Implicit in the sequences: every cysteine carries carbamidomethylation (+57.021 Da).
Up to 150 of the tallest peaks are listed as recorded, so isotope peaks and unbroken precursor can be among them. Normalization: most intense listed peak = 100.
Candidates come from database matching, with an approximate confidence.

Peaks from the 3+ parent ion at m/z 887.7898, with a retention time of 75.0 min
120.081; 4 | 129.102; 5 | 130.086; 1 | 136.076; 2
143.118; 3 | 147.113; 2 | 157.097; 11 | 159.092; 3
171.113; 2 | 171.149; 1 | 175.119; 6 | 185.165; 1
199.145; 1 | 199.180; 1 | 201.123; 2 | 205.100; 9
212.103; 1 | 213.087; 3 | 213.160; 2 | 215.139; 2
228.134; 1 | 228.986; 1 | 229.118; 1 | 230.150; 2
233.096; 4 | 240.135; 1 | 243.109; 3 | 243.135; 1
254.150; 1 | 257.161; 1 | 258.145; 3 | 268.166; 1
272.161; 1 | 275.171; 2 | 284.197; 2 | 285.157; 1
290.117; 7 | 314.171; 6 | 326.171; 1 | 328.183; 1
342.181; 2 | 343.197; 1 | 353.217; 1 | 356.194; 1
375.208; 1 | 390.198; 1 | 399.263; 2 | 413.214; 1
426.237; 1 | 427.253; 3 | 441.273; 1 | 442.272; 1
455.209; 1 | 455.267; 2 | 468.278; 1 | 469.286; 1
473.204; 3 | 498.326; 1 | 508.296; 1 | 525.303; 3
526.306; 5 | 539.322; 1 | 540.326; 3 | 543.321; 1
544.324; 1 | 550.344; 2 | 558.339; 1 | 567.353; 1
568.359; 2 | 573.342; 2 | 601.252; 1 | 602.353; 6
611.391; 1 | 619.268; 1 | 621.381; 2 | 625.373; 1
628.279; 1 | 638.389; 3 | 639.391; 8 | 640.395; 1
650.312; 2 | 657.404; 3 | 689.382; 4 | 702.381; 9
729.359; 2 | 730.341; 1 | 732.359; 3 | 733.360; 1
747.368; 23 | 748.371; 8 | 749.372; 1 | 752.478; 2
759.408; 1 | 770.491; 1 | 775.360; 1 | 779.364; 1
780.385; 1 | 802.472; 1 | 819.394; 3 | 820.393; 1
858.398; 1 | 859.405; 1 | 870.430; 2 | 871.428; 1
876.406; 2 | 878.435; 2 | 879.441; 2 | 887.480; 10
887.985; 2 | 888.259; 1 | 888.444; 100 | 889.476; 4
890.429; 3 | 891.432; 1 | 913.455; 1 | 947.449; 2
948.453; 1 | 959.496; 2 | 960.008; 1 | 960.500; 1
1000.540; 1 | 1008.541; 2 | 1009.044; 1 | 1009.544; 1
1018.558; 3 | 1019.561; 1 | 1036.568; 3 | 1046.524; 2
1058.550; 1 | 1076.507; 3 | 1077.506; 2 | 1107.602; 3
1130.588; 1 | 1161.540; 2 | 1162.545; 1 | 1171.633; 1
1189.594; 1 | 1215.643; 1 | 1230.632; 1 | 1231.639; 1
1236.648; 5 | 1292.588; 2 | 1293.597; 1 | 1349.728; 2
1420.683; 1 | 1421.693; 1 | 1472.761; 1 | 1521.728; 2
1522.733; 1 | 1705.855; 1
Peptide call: TMGLNQVIVAITKMDVAEPPYDQK
Match confidence: 0.99
Modifications: none
Elemental formula: C117H193N29O37S2
Monoisotopic mass: 2660.3554 Da
Explained intensity: 25%
Residues whose order the peaks leave open: T1-M2, L4-V7, I8-V9, A10-I11, P20-Y21
Peaks accounted for: 147.113 -> y1, 275.171 -> y2, 390.198 -> y3, 650.312 -> y5, 747.368 -> y6, 876.406 -> y7, 947.449 -> y8, 1046.524 -> y9, 1161.540 -> y10, 1292.588 -> y11, 1420.683 -> y12, 1521.728 -> y13, 1705.855 -> y15, 959.496 -> y17²⁺, 233.096 -> b2, 290.117 -> b3, 129.102 -> y1-H2O, 130.086 -> y1-NH3, 257.161 -> y2-H2O, 258.145 -> y2-NH3, 729.359 -> y6-H2O, 730.341 -> y6-NH3, 858.398 -> y7-H2O, 1000.540 -> y18-NH3²⁺, 628.279 -> b6-NH3, 205.100 -> a2, 284.197 -> int. IVA, 285.157 -> int. GLN, 356.194 -> int. LNQ, 413.214 -> int. GLNQ, 473.204 -> int. PPYD, 136.076 -> imm. Y, 748.371 -> y6+i, 749.372 -> y6+2i, 859.405 -> y7-H2O+i, 948.453 -> y8+i, 1162.545 -> y10+i, 1293.597 -> y11+i, 1421.693 -> y12+i, 1522.733 -> y13+i

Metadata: Experimental condition: organism: Metallosphaera javensis; material: whole cells; treatment: none (host monoculture). Cleaved with trypsin. Instrument used: Orbitrap Exploris 480. Fragmentation used: HCD.